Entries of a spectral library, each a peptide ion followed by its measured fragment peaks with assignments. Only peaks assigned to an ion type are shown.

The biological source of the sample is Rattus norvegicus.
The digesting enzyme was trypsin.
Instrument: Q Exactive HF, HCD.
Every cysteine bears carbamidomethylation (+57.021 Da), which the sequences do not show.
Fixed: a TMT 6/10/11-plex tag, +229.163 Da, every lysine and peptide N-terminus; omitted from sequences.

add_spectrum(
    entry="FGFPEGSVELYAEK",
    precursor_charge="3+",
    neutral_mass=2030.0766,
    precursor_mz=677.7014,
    peak_list=[(102.06, 7.8, "Imm-E"), (120.08, 11.6, "Imm-F"), (136.08, 44.5, "Imm-Y"), (227.10, 8.4, "int. PE"), (229.12, 14.4, "int. VE"), (230.17, 31.1, "intact tag"), (376.28, 64.9, "y1"), (434.26, 6.2, "b2"), (487.31, 7.0, "y2-H2O"), (505.32, 69.8, "y2"), (553.33, 7.4, "a3"), (576.36, 100.0, "y3"), (581.33, 72.2, "b3"), (599.27, 5.5, "int. PEGSVE"), (739.42, 74.8, "y4"), (807.42, 19.5, "b5"), (852.50, 19.6, "y5"), (864.45, 16.7, "b6"), (923.48, 5.3, "a7"), (933.47, 46.5, "b7-H2O"), (951.48, 43.9, "b7"), (981.55, 15.4, "y6"), (1050.55, 13.4, "b8"), (1179.59, 42.9, "b9"), (1292.68, 9.3, "b10")]
)
Confidence: 0.99